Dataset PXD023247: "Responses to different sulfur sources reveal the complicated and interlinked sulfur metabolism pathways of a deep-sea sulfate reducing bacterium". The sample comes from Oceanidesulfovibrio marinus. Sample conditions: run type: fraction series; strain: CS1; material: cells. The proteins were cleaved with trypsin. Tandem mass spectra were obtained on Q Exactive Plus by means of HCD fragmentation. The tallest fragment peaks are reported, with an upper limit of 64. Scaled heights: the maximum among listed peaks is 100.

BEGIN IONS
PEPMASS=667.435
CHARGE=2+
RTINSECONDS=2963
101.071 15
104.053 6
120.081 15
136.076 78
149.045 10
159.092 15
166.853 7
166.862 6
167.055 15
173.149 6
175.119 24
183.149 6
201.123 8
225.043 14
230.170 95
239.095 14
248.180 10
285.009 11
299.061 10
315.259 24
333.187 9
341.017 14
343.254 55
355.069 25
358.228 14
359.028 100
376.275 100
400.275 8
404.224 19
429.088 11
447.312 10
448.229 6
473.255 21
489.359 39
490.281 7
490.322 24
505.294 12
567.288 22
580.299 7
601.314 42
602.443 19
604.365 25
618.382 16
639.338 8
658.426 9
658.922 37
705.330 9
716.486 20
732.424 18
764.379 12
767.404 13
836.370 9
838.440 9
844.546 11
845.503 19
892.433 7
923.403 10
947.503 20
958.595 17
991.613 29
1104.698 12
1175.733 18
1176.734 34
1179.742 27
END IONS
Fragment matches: 101.071 Imm-Q; 120.081 Imm-F; 230.170 whole tag; 315.259 a1; 343.254 b1; 376.275 y1; 489.359 y2; 490.322 b2; 602.443 y3; 618.382 b3; 658.426 prec-H2O++; 658.922 prec-NH3++; 716.486 y4; 732.424 b4; 844.546 y5; 845.503 b5; 958.595 b6; 991.613 y6
Match: [+229.1629]-LFQNLIK[+229.1629] - almost certain, 99%
Chemical formula: C58[13C]8H110N12[15N]2O14; Calculated mass: 1332.8535 Da; Share of listed intensity explained: 42%; Backbone bonds with an ion: 6 of 6; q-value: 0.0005; Observed mass: 1332.855 Da